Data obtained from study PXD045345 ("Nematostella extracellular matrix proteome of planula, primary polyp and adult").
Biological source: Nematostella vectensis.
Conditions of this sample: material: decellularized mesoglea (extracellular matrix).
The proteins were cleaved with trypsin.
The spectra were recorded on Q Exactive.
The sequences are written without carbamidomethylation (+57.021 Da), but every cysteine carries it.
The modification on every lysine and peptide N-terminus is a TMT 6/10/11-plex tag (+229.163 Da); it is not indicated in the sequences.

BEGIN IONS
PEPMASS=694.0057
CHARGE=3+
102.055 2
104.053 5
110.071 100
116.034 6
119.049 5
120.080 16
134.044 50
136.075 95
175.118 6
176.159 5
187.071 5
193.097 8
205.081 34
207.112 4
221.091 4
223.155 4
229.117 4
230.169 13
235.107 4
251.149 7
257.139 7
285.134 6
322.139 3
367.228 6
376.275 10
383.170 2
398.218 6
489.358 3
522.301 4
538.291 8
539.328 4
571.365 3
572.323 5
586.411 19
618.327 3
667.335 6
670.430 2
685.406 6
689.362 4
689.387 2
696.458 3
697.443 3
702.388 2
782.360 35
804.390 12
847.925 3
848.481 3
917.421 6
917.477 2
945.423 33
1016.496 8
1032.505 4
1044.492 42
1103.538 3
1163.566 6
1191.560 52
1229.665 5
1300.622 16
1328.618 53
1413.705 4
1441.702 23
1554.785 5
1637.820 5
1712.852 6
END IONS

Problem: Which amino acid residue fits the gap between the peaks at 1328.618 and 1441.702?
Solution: Gap: 113.084 | Match: leucine or isoleucine (L/I) | Residue mass: 113.084

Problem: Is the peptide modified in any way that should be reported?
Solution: No modifications to list.

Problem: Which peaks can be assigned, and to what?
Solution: 102.055 is immonium E; 110.071 is immonium H; 116.034 is y1-H2O; 120.080 is immonium F; 134.044 is y1; 136.075 is immonium Y; 187.071 is y2-H2O; 193.097 is GY-CO internal; 205.081 is y2; 207.112 is YA-CO internal; 221.091 is GY internal; 223.155 is HL-CO internal; 230.169 is tag ion; 235.107 is YA internal; 251.149 is HL internal; 257.139 is FH-CO internal; 285.134 is FH internal; 322.139 is TGY internal; 367.228 is b1; 383.170 is b5-NH3(2+); 398.218 is FHL internal; 538.291 is b3; 667.335 is b4; 782.360 is b5; 847.925 is b13-H2O(2+); 945.423 is b6; 1016.496 is a7; 1044.492 is b7; 1163.566 is a8; 1191.560 is b8; 1300.622 is a9; 1328.618 is b9; 1413.705 is a10; 1441.702 is b10; 1554.785 is b11; 1637.820 is b12-H2O; 1712.852 is b13

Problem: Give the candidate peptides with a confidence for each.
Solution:
#1 HGNEDYVFHLLTGYAD, 0.99